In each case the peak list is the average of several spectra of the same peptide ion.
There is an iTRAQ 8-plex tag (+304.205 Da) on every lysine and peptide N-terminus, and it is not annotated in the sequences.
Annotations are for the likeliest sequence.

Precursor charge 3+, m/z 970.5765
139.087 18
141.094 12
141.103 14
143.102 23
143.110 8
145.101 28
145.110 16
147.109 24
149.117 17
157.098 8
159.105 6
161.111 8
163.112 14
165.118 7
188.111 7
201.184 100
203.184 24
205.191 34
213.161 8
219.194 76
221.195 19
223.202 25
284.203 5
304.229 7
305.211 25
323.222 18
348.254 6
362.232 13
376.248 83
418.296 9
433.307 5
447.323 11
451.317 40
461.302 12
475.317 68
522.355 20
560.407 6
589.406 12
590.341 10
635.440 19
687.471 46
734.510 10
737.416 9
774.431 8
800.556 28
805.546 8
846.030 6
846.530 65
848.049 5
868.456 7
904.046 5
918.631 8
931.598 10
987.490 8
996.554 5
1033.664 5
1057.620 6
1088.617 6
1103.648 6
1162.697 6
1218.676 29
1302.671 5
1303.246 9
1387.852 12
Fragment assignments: 376.248 = b1 | 475.317 = b2 | 846.530 = y10²⁺ | 687.471 = b4 | 451.317 = y1 | 1218.676 = b9 | 800.556 = b5 | 305.211 = tag ion | 522.355 = y2 | 635.440 = y3 | 447.323 = a2 | 734.510 = y4 | 931.598 = b6 | 918.631 = y6 | 805.546 = y5 | 213.161 = internal VI | 774.431 = internal DPKE | 1103.648 = b8 | 1162.697 = y8 | 348.254 = a1 | 1088.617 = b15²⁺ | 560.407 = a3 | 433.307 = y1-H2O | 1033.664 = y7 | 904.046 = y11²⁺ | 996.554 = b13²⁺
Likeliest peptide: AVIVIMGDDPKEDLAVLAK
ID confidence: 0.99
Mods: only the fixed ones; Formula: C110[13C]21H225N30[15N]3O37S; Share of listed intensity explained: 45%; Bond coverage: 15 of 18; From protein: Inner membrane lipoprotein DcrB (dcrB, P0AEE1); Protein positions: 83-101; Order taken from the database: I3-V4, G7-D8, P10-K11

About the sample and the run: Species of origin: Escherichia coli. MS/MS fragmentation: HCD.